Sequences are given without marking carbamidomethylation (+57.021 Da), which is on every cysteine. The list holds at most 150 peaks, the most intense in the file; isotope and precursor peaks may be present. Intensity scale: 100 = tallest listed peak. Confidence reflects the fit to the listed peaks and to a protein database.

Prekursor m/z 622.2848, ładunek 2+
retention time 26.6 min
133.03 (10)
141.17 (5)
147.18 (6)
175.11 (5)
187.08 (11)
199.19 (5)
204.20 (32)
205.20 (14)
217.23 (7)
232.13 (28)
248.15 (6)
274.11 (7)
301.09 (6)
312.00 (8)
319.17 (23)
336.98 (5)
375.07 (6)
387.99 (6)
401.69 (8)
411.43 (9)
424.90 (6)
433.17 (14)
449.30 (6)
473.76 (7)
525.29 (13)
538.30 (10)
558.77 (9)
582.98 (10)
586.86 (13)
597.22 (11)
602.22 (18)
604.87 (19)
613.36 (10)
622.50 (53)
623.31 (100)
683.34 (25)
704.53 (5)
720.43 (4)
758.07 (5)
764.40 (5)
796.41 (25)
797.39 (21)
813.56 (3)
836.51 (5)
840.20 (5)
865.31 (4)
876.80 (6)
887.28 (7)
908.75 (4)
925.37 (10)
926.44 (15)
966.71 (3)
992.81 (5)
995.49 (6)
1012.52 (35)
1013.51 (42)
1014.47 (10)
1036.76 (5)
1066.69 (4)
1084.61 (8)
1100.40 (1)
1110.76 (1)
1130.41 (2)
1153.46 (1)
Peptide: CASELSGQYTK
P(correct): 99%
Chemical formula: C51H82N14O20S | Calculated monoisotopic mass: 1242.5551 Da | Error: -0.0 ppm | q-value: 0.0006 | Observed mass: 1242.555 Da
Explained peaks: 133.03 a1 | 147.18 y1 | 204.20 a2 | 232.13 b2 | 248.15 y2 | 301.09 b3-H2O | 319.17 b3 | 613.36 prec-H2O^2 | 683.34 y6 | 796.41 y7 | 925.37 y8 | 995.49 y9-NH3 | 1012.52 y9

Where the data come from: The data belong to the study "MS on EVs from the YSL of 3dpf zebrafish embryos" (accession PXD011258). Biological source: Danio rerio. Experimental condition: material: extracellular vesicles. Digestion enzyme: trypsin. Fragment spectra were generated by HCD and measured on LTQ Orbitrap. Fragment m/z values are accurate only to about 0.5.